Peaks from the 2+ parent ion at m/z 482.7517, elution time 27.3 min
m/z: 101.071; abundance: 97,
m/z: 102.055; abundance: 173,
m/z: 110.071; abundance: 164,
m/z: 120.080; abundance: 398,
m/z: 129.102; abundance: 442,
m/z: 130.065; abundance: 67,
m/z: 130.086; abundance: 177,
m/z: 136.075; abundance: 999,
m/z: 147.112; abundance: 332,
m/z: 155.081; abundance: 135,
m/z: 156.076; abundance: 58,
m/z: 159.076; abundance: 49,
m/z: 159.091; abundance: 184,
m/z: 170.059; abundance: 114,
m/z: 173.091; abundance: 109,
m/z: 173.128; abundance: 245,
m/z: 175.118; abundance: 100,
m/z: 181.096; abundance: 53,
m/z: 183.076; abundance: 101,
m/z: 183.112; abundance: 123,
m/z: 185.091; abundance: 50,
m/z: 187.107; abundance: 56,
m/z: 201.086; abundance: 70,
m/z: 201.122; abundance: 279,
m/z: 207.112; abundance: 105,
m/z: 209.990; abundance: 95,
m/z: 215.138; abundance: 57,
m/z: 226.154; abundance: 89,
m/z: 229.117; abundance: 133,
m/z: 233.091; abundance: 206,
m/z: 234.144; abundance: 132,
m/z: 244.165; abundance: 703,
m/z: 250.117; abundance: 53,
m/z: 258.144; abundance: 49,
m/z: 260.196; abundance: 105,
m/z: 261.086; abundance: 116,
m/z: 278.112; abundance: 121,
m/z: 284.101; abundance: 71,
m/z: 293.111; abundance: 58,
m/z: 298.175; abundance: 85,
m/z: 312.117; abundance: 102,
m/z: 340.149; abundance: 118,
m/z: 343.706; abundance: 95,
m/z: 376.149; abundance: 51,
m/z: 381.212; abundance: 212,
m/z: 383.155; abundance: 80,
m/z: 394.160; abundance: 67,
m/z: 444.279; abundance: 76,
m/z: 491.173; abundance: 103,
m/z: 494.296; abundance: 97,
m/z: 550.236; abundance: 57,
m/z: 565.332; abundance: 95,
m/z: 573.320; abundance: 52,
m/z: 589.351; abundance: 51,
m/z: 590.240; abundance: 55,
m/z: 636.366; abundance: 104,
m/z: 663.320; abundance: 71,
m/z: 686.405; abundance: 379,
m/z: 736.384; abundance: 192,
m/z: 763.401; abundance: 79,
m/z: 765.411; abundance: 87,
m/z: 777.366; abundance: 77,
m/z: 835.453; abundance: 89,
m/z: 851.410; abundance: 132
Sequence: LDYETVPK (99%)
PTMs: none | Calculated mass: 963.4913 Da | Explained intensity: 43% | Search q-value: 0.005 | From protein: Protocadherin-like protein (LOC116305383, A0A6P8IZC5) | Protein positions: 2716-2723 | Precursor neutral mass: 963.489 Da
Peaks accounted for: 102.055 (imm(E)), 129.102 (y1-18), 130.086 (y1-17), 136.075 (imm(Y)), 147.112 (y1), 201.122 (a2), 226.154 (y2-18), 229.117 (b2), 244.165 (y2), 298.175 (internal-TVP), 376.149 (internal-YET-18), 394.160 (internal-YET), 444.279 (y4), 573.320 (y5), 736.384 (y6), 851.410 (y7)

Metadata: The biological source of the sample is Actinia fragacea. Conditions of this sample: extract: SDT buffer protein extract, trypsin digest. Proteins were cut into peptides with trypsin. MS/MS on Q Exactive HF, fragmentation by HCD.